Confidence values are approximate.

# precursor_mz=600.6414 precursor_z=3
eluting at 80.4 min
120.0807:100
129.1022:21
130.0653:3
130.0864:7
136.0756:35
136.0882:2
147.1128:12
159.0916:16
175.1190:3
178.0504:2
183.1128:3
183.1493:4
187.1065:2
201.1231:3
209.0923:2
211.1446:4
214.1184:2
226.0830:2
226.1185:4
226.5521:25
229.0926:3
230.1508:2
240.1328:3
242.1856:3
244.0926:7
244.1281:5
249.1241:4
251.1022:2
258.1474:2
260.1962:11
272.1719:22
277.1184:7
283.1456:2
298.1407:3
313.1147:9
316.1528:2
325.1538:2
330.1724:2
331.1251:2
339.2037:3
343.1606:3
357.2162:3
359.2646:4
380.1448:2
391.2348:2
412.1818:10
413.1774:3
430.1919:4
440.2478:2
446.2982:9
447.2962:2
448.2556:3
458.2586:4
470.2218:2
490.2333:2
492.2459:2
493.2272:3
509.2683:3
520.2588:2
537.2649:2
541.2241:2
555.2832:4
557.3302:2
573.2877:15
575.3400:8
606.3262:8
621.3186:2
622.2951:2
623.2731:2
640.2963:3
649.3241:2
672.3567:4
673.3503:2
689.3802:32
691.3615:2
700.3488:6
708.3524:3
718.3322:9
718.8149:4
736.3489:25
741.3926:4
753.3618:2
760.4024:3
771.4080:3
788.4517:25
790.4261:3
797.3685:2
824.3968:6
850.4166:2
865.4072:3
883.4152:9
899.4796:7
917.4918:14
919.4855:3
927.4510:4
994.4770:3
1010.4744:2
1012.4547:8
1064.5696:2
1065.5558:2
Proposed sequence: DKLTDYFEVNESVLK - 99%
PTMs: none | Molecular formula: C81H126N18O28 | Calculated monoisotopic mass: 1798.8989 Da | Error: +1.9 ppm | Backbone bonds with an ion: 13 of 14 | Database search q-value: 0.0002 | Source protein: DNA gyrase subunit B (gyrB, H9UCD7) | Location: 360-374 | Measured neutral mass: 1798.902 Da | Stretches of unproven order: D1-K2
Peak labels: 147.1128 [y1], 260.1962 [y2], 359.2646 [y3], 446.2982 [y4], 575.3400 [y5], 689.3802 [y6], 788.4517 [y7], 917.4918 [y8], 1064.5696 [y9], 244.1281 [b2], 357.2162 [b3], 458.2586 [b4], 573.2877 [b5], 736.3489 [b6], 883.4152 [b7], 1012.4547 [b8], 129.1022 [y1-H2O], 130.0864 [y1-NH3], 242.1856 [y2-H2O], 557.3302 [y5-H2O], 672.3567 [y6-NH3], 899.4796 [y8-H2O], 226.1185 [b2-H2O], 339.2037 [b3-H2O], 440.2478 [b4-H2O], 555.2832 [b5-H2O], 718.3322 [b6-H2O], 865.4072 [b7-H2O], 708.3524 [a6], 187.1065 [int(SV)], 214.1184 [int(VN)], 226.0830 [int(NE-H2O)], 244.0926 [int(NE)], 249.1241 [int(FE-CO)], 277.1184 [int(FE)], 313.1147 [int(NES-H2O)], 331.1251 [int(NES)], 343.1606 [int(EVN)], 380.1448 [int(TDY)], 430.1919 [int(VNES)], 493.2272 [int(LTDY)], 120.0807 [immonium F], 136.0756 [immonium Y]
Probable co-eluting peptide: EKSPLYAWAM(ox)GTGPFK/3 at m/z 600.30, with 391.2348 [y3], 448.2556 [y4], 606.3262 [y6], 753.3618 [y7], 824.3968 [y8], 1010.4744 [y9]

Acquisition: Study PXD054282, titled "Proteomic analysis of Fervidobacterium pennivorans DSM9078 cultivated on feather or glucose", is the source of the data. Taxon: Fervidobacterium pennivorans DSM 9078. Sample conditions: strain: DSM 9078; genome: CP003260. Proteolysis: trypsin. Measurements were performed with Orbitrap Exploris 480 as the instrument.